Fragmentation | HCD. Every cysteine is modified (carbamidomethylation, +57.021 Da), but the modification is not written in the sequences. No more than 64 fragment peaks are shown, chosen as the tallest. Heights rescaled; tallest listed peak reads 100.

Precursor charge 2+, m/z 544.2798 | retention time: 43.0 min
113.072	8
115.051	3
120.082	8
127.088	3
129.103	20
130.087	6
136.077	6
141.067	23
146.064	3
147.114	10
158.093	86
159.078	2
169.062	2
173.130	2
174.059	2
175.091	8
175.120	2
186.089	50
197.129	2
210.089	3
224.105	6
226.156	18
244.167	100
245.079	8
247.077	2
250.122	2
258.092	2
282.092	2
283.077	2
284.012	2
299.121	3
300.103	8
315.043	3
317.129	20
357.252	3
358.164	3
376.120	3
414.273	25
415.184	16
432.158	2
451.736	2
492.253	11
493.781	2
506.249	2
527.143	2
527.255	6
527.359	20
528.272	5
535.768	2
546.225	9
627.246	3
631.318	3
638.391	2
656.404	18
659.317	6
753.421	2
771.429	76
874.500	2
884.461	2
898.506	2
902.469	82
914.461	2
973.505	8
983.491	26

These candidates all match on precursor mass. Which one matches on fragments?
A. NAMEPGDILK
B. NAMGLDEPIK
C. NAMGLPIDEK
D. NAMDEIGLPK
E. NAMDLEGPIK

Candidate D. Matching the b and y ions to the spectrum gives 7 for A, 8 for B, 7 for C, 13 for D and 11 for E.

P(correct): 0.99
Fragment assignments:
| m/z | ion |
|---|---|
| 244.167 | y2 |
| 158.093 | a2 |
| 902.469 | y8 |
| 771.429 | y7 |
| 186.089 | b2 |
| 414.273 | y4 |
| 317.129 | b3 |
| 129.103 | y1-H2O |
| 527.359 | y5 |
| 226.156 | y2-H2O |
| 656.404 | y6 |
| 415.184 | internal-DEIG |
| 147.114 | y1 |
| 245.079 | internal-DE |
| 973.505 | y9 |
| 300.103 | b3-NH3 |
| 130.087 | y1-NH3 |
| 357.252 | y3 |
| 376.120 | internal-MDE |
| 358.164 | internal-DEI |
| 299.121 | b3-H2O |
| 753.421 | y7-H2O |
| 535.768 | p-NH3++ |
| 432.158 | b4 |
| 884.461 | y8-H2O |
| 638.391 | y6-H2O |
| 169.062 | b2-NH3 |
| 247.077 | internal-MD |
| 451.736 | y8++ |